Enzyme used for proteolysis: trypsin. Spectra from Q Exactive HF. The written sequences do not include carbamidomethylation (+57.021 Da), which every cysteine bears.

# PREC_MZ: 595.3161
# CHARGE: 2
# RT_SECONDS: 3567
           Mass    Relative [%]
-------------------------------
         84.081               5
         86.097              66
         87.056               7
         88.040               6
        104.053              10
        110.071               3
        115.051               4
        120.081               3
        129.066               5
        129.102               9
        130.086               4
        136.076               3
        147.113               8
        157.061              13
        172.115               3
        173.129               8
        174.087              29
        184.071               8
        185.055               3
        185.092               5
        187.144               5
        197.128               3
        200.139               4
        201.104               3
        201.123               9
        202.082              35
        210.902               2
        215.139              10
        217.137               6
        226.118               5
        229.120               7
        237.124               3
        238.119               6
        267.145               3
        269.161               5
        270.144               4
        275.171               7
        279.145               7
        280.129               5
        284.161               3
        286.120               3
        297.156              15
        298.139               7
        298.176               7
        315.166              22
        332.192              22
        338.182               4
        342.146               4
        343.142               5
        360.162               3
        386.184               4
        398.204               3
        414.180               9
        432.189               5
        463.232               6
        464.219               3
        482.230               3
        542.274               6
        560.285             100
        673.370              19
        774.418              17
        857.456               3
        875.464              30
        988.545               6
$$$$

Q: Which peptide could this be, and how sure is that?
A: NSLTTLPMGGAK 0.99

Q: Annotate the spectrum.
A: 147.113 y1, 275.171 y3, 332.192 y4, 463.232 y5, 560.285 y6, 673.370 y7, 774.418 y8, 875.464 y9, 988.545 y10, 202.082 b2, 315.166 b3, 129.102 y1-18, 130.086 y1-17, 200.139 y2-18, 201.123 y2-17, 857.456 y9-18, 184.071 b2-18, 185.055 b2-17, 297.156 b3-18, 298.139 b3-17, 398.204 b4-18, 87.056 a1, 174.087 a2, 115.051 int. GG, 129.066 int. GA, 187.144 int. LT-28, 197.128 int. LT-18, 215.139 int. LT, 286.120 int. PMG, 343.142 int. PMGG, 414.180 int. PMGGA, 84.081 Imm-K-17, 86.097 Imm-L/I, 104.053 Imm-M

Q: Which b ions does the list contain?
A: b2 and b3.